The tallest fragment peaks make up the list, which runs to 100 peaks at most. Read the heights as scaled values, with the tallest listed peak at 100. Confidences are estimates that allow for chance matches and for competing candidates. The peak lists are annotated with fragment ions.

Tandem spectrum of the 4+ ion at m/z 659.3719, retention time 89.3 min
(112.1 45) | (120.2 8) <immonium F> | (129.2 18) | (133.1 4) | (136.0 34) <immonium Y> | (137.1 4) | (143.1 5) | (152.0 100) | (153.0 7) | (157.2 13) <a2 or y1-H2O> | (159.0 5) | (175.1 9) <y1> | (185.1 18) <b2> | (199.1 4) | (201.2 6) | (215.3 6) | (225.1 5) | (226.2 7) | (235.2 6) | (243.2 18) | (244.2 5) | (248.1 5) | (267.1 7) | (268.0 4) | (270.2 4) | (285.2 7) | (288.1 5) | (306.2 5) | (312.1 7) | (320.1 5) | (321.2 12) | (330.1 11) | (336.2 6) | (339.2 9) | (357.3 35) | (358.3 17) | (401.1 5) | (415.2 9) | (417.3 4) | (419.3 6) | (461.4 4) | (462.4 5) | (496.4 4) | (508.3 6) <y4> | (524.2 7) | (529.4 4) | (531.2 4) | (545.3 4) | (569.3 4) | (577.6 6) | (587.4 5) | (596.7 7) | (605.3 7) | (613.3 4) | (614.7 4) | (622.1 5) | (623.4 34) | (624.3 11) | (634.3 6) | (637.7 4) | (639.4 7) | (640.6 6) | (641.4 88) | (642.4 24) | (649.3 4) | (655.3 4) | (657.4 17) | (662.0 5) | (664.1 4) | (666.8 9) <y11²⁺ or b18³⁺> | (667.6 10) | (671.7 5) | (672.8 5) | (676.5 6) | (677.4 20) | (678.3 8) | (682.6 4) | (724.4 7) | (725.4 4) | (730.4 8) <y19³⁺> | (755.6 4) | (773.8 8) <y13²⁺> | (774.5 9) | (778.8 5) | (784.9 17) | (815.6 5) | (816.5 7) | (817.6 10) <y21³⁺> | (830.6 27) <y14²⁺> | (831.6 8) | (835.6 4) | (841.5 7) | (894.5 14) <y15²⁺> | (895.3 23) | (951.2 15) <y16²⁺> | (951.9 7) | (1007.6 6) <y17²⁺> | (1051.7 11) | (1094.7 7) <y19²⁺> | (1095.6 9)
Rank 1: IAVYSSLIKLVDAINQLREGFER
Reliability: very high, 99%
Theoretical neutral mass: 2633.4541 Da
Explained intensity: 18%
Protein match: Aspartate ammonia-lyase (aspA, Q8XDS0)
Organism: Escherichia coli
Neutral mass: 2633.458 Da

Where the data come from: The material is from Escherichia coli. Sample details: material: cell pellet; medium: Mueller-Hinton II broth; time: overnight culture. Cleaved with trypsin. Acquisition details: instrument Orbitrap Fusion Lumos, fragmentation HCD. Fragment masses are of low resolution, good to about 0.5 m/z.